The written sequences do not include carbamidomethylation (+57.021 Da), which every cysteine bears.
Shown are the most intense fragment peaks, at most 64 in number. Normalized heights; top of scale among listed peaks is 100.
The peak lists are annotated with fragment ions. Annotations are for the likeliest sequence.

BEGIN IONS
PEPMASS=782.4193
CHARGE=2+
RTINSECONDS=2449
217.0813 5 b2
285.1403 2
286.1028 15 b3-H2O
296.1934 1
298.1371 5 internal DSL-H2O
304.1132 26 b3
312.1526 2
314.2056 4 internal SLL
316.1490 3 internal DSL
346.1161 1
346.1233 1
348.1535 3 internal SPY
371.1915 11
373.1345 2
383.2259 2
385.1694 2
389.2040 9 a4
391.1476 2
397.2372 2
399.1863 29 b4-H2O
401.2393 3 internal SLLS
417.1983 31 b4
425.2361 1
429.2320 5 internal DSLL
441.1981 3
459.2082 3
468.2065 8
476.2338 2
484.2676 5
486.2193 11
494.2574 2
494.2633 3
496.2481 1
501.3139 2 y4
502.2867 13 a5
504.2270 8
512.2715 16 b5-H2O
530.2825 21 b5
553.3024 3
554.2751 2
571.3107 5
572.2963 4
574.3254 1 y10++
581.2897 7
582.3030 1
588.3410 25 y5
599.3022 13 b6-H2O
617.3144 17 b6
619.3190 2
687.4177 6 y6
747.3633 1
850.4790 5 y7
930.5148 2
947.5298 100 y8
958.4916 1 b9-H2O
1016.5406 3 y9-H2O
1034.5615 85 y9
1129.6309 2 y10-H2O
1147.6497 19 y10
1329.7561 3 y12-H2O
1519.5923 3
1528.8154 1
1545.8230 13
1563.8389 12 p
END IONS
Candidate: TDSLLSPYVSNVIR
Estimated confidence: 99%
Calculated mass: 1562.8304 Da | Error: -4.1 ppm | Explained intensity: 80% | Backbone bonds with an ion: 9 of 13 | Species: Caulobacter vibrioides

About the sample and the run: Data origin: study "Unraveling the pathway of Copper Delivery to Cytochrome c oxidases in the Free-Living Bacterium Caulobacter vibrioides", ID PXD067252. This sample is of Caulobacter vibrioides NA1000 origin. Digest: trypsin. Source instrument: timsTOF Pro.